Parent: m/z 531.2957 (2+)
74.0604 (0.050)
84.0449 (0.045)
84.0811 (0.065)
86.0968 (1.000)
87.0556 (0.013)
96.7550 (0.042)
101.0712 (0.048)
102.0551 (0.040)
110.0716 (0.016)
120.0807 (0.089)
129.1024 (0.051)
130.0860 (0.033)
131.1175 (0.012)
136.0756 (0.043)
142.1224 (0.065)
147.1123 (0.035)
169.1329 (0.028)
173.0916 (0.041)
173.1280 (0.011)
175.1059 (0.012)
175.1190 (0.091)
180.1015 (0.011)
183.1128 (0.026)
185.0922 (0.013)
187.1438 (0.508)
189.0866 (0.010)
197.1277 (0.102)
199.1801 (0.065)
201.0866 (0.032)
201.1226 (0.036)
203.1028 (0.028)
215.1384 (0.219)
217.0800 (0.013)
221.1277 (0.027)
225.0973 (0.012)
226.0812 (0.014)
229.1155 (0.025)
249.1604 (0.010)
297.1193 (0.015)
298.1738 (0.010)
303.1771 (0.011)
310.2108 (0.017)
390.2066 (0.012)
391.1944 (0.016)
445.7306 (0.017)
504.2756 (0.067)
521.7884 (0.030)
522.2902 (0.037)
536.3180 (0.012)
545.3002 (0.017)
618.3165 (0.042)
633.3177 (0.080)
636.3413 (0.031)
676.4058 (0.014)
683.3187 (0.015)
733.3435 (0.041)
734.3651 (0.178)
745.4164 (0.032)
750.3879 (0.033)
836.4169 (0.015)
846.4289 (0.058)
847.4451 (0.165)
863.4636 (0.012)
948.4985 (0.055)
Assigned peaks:
- 175.1190: y1+ +R
- 391.1944: y3+ +SE
- 504.2756: y4+ +L
- 633.3177: y5+ +E
- 734.3651: y6+ +T
- 847.4451: y7+ +L
- 948.4985: y8+ +T
- 215.1384: b2+ +IT
- 197.1277: b2-H2O+
- 310.2108: b3-H2O+
- 187.1438: a2+
- 522.2902: precursor-H2O++
- 173.1280: internal-LS-CO
- 183.1128: internal-LS-H2O
- 189.0866: internal-SE-CO
- 201.1226: internal-LS
- 217.0800: internal-SE
- 74.0604: T immonium
- 84.0449: E-H2O immonium
- 86.0968: L/I immonium
- 102.0551: E immonium
Suggested sequence: ITLTELSER 0.99
Monoisotopic mass: 1060.5764 Da
Bond coverage: 7 of 8
Protein match: Sodium/potassium-transporting ATPase subunit alpha (TRIADDRAFT_63163, B3RIH3)
Neutral mass: 1060.577 Da
Residues the ladder does not order: S7-E8

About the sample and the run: Species sampled: Trichoplax sp. H2. Enzyme used for proteolysis: trypsin. Recorded with HCD fragmentation (instrument: Q Exactive).